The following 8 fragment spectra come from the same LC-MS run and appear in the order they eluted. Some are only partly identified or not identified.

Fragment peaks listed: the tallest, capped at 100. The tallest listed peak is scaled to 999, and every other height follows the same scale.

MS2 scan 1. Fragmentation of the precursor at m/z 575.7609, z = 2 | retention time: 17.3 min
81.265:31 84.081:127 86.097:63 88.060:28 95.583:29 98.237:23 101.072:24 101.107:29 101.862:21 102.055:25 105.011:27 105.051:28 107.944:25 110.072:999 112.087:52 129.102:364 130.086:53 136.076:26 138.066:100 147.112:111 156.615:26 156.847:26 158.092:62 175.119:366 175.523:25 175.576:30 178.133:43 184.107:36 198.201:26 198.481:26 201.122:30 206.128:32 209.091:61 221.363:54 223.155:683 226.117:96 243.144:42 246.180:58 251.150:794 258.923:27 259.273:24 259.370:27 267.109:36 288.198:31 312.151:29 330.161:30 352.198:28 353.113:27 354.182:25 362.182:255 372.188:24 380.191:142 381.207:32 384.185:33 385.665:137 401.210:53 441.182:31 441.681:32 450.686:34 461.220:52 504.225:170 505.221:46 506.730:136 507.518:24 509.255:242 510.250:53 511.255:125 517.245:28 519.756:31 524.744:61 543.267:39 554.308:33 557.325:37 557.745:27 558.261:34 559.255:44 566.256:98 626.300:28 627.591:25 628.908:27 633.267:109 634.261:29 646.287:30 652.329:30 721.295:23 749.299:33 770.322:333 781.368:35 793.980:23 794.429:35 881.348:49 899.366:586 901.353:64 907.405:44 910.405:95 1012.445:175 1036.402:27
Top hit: HLEHECPER with an M+1 precursor - 0.99
Theoretical neutral mass: 1148.5033 Da
Share of listed intensity explained: 63%
Peak identities: [(86.097, "L/I immonium"), (102.055, "E immonium"), (110.072, "H immonium"), (112.087, "R-NH3 immonium"), (158.092, "y1-NH3"), (175.119, "y1"), (223.155, "a2"), (251.150, "b2"), (267.109, "int. EH"), (352.198, "a3"), (362.182, "b3-H2O"), (380.191, "b3"), (384.185, "y3-NH3"), (385.665, "y6++"), (401.210, "y3"), (441.182, "y7-H2O++"), (441.681, "y7-NH3++"), (504.225, "y4"), (506.730, "y8++"), (517.245, "b4"), (566.256, "p-H2O++"), (633.267, "y5"), (646.287, "b5"), (749.299, "b6"), (770.322, "y6"), (881.348, "y7-H2O"), (899.366, "y7"), (1012.445, "y8")]

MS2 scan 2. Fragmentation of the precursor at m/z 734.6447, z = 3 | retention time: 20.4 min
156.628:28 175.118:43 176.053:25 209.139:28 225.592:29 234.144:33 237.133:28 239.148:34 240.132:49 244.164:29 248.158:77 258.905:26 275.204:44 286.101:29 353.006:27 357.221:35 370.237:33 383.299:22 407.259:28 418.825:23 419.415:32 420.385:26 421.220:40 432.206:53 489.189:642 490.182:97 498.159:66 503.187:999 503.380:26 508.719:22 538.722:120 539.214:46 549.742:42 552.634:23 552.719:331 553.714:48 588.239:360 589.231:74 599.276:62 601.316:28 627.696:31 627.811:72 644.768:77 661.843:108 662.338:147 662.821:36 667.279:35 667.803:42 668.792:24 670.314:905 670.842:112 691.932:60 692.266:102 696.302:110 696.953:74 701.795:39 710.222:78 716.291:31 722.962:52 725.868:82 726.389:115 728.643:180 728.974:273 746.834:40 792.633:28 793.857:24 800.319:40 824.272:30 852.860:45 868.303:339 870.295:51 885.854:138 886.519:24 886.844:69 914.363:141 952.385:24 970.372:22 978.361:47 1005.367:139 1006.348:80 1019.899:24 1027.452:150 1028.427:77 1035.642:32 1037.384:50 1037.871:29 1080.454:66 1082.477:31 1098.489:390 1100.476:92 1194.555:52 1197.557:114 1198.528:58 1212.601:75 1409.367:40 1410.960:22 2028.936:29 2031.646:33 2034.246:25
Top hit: no peptide assigned

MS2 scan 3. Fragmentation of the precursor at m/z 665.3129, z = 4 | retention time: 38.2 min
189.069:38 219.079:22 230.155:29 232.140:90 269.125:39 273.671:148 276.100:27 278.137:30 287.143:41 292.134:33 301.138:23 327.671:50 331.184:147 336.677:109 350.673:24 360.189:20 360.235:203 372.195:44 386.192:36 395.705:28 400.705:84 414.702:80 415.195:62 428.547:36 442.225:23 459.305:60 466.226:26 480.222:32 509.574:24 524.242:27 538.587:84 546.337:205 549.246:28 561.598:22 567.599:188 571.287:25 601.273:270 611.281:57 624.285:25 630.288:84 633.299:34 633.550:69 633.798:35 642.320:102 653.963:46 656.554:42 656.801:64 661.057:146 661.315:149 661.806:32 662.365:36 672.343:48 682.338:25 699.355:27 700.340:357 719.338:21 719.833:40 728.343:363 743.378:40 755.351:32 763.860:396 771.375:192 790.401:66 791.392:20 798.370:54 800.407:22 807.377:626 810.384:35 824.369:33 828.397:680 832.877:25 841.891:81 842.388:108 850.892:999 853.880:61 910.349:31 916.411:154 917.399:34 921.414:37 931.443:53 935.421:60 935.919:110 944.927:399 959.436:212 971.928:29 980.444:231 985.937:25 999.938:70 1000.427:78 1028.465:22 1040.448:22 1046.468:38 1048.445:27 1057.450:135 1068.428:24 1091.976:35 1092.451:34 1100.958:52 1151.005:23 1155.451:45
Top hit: GLEWVSYISSSSSYTN[Deamidated]YADSVKGR with an M+1 precursor - 0.35
Peak identities: [(230.155, "y4++"), (232.140, "y2"), (273.671, "y5++"), (331.184, "y6++"), (360.235, "y3"), (459.305, "y4"), (546.337, "y5"), (1028.465, "y19-NH3++")]

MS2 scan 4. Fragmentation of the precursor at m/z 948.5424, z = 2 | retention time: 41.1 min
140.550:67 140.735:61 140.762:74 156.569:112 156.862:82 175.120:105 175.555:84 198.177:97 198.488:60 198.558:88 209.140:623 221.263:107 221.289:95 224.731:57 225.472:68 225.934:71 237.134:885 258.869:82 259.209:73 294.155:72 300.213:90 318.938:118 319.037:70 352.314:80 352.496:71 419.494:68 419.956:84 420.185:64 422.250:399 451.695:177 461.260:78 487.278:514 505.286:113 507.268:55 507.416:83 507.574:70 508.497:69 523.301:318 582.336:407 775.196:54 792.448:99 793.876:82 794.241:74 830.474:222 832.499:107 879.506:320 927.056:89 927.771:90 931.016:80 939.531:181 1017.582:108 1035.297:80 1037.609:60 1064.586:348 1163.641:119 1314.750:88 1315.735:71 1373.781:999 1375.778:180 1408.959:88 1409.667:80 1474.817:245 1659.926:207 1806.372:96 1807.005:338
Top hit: HVGKTPIVGQPSIPGGPVR - 0.99
Theoretical neutral mass: 1895.0741 Da
Share of listed intensity explained: 56%
Peak identities: [(175.120, "y1"), (209.140, "a2"), (237.134, "b2"), (294.155, "b3"), (422.250, "b4"), (505.286, "b5-H2O"), (523.301, "b5"), (582.336, "y6"), (830.474, "y17++"), (832.499, "b8"), (879.506, "y9"), (939.531, "p-H2O++"), (1017.582, "b10"), (1064.586, "y11"), (1163.641, "y12"), (1314.750, "b13"), (1373.781, "y14"), (1474.817, "y15"), (1659.926, "y17")]

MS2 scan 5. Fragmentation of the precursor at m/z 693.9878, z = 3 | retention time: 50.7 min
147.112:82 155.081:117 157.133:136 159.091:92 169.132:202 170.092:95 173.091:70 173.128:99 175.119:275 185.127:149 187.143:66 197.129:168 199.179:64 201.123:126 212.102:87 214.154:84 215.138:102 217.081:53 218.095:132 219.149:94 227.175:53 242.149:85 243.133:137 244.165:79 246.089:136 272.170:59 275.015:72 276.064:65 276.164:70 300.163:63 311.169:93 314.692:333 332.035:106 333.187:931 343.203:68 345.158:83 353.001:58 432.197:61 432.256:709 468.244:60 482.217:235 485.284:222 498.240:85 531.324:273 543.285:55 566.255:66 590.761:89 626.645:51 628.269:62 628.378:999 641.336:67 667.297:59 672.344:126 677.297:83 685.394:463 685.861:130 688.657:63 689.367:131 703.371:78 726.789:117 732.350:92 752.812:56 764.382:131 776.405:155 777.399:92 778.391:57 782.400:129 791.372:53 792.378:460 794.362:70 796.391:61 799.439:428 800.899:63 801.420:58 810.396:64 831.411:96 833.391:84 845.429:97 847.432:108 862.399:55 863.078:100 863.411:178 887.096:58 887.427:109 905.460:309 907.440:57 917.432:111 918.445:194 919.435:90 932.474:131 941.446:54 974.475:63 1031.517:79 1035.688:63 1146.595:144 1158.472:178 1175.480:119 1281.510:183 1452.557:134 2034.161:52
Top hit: NMVHP[Oxidation]NVICD[Dehydrated]GCNGPVVGTR - 0.40
Peak identities: [(155.081, "int. GP"), (169.132, "int. PV-CO"), (175.119, "y1"), (197.129, "int. PV"), (218.095, "a2"), (246.089, "b2"), (276.164, "y2"), (314.692, "y6++"), (333.187, "y3"), (343.203, "y7++"), (345.158, "b3"), (432.256, "y4"), (482.217, "b4"), (531.324, "y5"), (628.269, "y13-NH3++"), (628.378, "y6"), (685.394, "y7"), (726.789, "b14++"), (782.400, "y8-NH3"), (791.372, "y16-NH3++"), (799.439, "y8"), (941.446, "y10-H2O"), (1281.510, "b12"), (1452.557, "b14")]

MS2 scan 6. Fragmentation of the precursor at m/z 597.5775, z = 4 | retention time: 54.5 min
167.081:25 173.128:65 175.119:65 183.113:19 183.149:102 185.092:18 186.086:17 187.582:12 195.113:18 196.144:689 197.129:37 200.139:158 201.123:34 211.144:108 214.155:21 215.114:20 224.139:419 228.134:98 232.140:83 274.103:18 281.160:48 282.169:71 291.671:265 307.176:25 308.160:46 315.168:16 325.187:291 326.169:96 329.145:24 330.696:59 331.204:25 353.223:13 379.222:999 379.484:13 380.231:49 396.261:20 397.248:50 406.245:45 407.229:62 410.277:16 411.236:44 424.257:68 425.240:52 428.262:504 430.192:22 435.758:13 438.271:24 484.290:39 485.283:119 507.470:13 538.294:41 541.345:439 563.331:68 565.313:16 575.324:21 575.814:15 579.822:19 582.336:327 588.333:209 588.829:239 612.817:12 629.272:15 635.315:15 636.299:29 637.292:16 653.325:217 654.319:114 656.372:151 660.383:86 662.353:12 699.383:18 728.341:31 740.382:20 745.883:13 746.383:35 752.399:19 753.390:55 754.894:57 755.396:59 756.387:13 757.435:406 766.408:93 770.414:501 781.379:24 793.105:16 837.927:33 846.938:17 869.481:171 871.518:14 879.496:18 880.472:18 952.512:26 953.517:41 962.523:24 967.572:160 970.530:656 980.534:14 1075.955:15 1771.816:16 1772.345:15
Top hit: SGEAFHVGKTPIVGQPSIPGGPVR - 0.90
Theoretical neutral mass: 2386.2757 Da
Share of listed intensity explained: 17%
Peak identities: [(175.119, "y1"), (274.103, "b3"), (291.671, "y6++"), (411.236, "y4-NH3"), (428.262, "y4"), (485.283, "y5"), (565.313, "y6-NH3"), (575.814, "y23++++"), (582.336, "y6"), (612.817, "b12++"), (629.272, "b6"), (662.353, "b13++"), (728.341, "b7"), (745.883, "b15-H2O++"), (746.383, "b15-NH3++"), (754.894, "b15++"), (755.396, "b15++ iso1"), (837.927, "b17-H2O++"), (846.938, "b17++"), (879.496, "y9")]

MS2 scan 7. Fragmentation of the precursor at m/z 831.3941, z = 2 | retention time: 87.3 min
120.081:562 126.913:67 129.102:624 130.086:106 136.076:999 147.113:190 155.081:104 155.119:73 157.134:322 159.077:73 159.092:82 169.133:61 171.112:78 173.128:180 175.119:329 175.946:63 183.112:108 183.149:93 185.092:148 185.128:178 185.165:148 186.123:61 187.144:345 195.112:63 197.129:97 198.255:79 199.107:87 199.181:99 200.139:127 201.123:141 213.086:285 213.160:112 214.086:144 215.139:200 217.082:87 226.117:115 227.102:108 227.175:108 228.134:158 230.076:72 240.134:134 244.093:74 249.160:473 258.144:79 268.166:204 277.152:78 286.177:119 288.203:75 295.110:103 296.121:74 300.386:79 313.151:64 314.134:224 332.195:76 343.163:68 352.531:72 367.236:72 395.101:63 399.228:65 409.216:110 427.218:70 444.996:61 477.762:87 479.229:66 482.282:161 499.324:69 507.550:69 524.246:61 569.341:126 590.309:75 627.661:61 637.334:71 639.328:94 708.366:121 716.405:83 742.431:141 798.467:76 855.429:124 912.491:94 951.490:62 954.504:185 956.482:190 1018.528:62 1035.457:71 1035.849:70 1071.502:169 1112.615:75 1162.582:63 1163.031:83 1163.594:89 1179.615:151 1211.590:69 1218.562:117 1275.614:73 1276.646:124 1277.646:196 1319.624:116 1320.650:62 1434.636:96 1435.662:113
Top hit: LNDTFDTFALDFSR - 0.99
Theoretical neutral mass: 1660.7733 Da
Share of listed intensity explained: 18%
Peak identities: [(120.081, "F immonium"), (175.119, "y1"), (200.139, "a2"), (228.134, "b2"), (343.163, "b3"), (409.216, "y3"), (524.246, "y4"), (637.334, "y5"), (708.366, "y6"), (855.429, "y7"), (956.482, "y8"), (1071.502, "y9"), (1218.562, "y10"), (1319.624, "y11"), (1434.636, "y12")]

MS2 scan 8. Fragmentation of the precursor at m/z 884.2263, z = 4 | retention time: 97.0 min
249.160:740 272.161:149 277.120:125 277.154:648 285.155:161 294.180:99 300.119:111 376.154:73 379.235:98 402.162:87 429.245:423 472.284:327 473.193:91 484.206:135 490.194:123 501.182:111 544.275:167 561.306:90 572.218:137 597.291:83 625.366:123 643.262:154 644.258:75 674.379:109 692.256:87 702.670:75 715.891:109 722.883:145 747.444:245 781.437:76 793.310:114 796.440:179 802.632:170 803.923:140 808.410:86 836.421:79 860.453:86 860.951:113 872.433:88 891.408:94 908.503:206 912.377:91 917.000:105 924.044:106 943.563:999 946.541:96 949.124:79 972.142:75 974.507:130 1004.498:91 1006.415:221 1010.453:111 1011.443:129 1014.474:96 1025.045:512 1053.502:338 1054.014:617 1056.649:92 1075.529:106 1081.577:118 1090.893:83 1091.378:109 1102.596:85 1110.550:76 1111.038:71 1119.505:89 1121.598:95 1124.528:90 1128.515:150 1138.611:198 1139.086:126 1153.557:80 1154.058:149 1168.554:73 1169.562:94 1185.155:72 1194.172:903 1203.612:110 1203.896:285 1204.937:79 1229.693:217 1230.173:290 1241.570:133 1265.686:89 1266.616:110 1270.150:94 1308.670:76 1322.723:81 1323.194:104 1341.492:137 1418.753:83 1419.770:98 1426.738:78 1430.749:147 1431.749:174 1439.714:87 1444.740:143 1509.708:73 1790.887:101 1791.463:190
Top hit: LYIGNLSENAAPSDLESIFKDAKIPVSGPFLVK with an M+1 precursor - 0.35; LYIGNLSEN[Deamidated]AAPSDLESIFKDAKIPVSGPFLVK - 0.20
A deamidated peptide is hard to tell from a heavier isotope of the unmodified one.
Peak identities (top candidate): [(249.160, "a2"), (277.154, "b2"), (285.155, "int. IGN"), (300.119, "int. PSD"), (402.162, "int. SENA"), (429.245, "b4-H2O"), (472.284, "y9++"), (544.275, "b5-NH3"), (561.306, "b5"), (674.379, "b6"), (747.444, "y7"), (796.440, "y22+++"), (943.563, "y9"), (1004.498, "b9"), (1056.649, "y10"), (1075.529, "b10"), (1185.155, "y22-H2O++"), (1194.172, "y22++"), (1229.693, "y23++")]

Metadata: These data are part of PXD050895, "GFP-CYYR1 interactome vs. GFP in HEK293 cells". The material is from Homo sapiens. Enzymatic digestion was performed using trypsin. These are HCD spectra acquired on Q Exactive HF-X.